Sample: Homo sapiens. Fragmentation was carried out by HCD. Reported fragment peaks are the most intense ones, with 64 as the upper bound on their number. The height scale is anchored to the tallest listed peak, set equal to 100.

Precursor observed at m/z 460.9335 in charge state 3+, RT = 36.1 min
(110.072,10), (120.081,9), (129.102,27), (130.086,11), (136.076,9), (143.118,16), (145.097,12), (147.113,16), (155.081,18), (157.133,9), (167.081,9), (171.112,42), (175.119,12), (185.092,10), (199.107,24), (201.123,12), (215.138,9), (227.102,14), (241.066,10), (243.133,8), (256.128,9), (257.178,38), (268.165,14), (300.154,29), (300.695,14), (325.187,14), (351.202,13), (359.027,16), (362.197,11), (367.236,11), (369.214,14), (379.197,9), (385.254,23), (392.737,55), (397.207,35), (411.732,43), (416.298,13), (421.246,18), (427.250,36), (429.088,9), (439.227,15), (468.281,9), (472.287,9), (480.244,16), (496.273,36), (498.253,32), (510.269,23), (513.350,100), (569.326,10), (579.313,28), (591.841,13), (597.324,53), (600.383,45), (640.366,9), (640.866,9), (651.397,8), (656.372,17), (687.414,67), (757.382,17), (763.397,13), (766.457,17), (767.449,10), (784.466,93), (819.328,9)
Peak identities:
147.113: y1
416.298: y3
513.350: y4
257.178: y4++
600.383: y5
300.695: y5++
687.414: y6
784.466: y7
392.737: y7++
591.841: y11++
640.366: y12++
427.250: y12+++
199.107: b2
256.128: b3
369.214: b4
498.253: b5
597.324: b6
129.102: y1-H2O
130.086: y1-NH3
766.457: y7-H2O
351.202: b4-H2O
480.244: b5-H2O
579.313: b6-H2O
763.397: b8-H2O
171.112: a2
569.326: a6
155.081: internal PG
167.081: internal PS-H2O
185.092: internal PS
215.138: internal LE-CO
243.133: internal LE
268.165: internal PGL
300.154: internal GLE
397.207: internal PGLE
496.273: internal PGLEV
640.866: y12++ isotope
Rank 1: TPGLEVPSSPLRK (high, 99%)
Formula: C61H105N17O19
Monoisotopic mass: 1379.7773 Da
Error: +1.0 ppm
Explained intensity: 72%
Bonds covered: 11 of 12
Organism: Homo sapiens